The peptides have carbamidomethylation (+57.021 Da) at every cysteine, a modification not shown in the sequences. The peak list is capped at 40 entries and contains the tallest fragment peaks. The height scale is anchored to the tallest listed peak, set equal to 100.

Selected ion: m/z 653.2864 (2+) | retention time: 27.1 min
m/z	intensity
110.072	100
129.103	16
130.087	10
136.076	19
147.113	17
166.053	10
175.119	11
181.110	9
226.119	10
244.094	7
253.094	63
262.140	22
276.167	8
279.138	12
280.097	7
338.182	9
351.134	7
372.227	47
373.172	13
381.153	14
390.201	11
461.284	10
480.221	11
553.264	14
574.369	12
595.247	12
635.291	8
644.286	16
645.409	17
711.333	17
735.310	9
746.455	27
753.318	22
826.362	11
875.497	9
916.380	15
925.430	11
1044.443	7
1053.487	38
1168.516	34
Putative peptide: HDGAVDSAYQDK, firm, 99%
Mods: none
Chemical formula: C54H80N16O22
Bond coverage: 9 of 11
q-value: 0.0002
Organism: Gallus gallus
Observed mass: 1304.558 Da
Fragment annotation: 147.11 is y1 | 262.14 is y2 | 390.20 is y3 | 553.26 is y4 | 711.33 is y6 | 826.36 is y7 | 925.43 is y8 | 1053.49 is y10 | 1168.52 is y11 | 253.09 is b2 | 381.15 is b4 | 480.22 is b5 | 595.25 is b6 | 753.32 is b8 | 916.38 is b9 | 1044.44 is b10 | 129.10 is y1-H2O | 130.09 is y1-NH3 | 373.17 is y3-NH3 | 735.31 is b8-H2O | 644.29 is precursor-H2O^2 | 244.09 is QD internal | 110.07 is Imm-H | 136.08 is Imm-Y

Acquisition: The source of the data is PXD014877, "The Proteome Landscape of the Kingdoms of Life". Sample details: organism: Gallus gallus; fraction: high-pH fraction 7. Peptides were generated by digestion with trypsin. Instrument: Q Exactive, HCD.